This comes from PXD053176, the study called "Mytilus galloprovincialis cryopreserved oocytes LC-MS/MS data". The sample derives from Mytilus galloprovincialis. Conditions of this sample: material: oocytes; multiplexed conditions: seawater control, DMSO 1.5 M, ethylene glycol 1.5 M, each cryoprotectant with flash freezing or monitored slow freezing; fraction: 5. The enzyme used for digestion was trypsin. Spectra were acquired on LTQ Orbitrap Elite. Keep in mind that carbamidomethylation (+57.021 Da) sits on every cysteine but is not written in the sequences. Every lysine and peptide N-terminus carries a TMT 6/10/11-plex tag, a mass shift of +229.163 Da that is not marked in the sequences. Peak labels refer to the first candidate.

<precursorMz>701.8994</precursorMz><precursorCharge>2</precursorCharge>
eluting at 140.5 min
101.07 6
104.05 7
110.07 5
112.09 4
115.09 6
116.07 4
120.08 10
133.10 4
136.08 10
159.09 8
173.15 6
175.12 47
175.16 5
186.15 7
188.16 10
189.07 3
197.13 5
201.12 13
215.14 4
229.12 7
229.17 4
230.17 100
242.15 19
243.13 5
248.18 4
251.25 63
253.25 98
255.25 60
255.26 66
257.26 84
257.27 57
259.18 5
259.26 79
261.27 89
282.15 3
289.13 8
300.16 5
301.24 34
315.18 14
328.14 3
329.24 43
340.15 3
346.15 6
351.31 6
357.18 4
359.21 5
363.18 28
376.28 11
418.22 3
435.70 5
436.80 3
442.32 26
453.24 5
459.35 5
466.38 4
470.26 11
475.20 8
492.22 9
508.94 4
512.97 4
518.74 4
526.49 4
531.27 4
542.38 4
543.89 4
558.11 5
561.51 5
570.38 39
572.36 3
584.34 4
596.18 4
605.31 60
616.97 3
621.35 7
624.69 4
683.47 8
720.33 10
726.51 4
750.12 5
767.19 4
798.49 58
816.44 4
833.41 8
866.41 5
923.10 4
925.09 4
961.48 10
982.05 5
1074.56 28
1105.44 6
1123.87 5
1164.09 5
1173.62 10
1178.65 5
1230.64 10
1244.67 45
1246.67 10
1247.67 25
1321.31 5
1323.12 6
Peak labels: Imm-Q (101.07), Imm-M (104.05), Imm-R-NH3 (112.09), y1 (175.12), whole tag (230.17), int. IEG-H2O (282.15), y2-NH3 (289.13), int. IEG (300.16), a1 (301.24), b1 (329.24), y3-NH3 (346.15), int. QLD (357.18), y3 (363.18), b2 (442.32), int. LQLD (470.26), y4-NH3 (475.20), y4 (492.22), a3 (542.38), b3 (570.38), y5 (605.31), b4 (683.47), y6 (720.33), b5 (798.49), y7 (833.41), y8 (961.48), y9 (1074.56)
Rank 1: VLQLDIEGMR - 0.99
Calculated mass: 1401.7853 Da
Mass error: -0.7 ppm
Cleavages seen: 8 of 9
Order taken from the database: G8-M9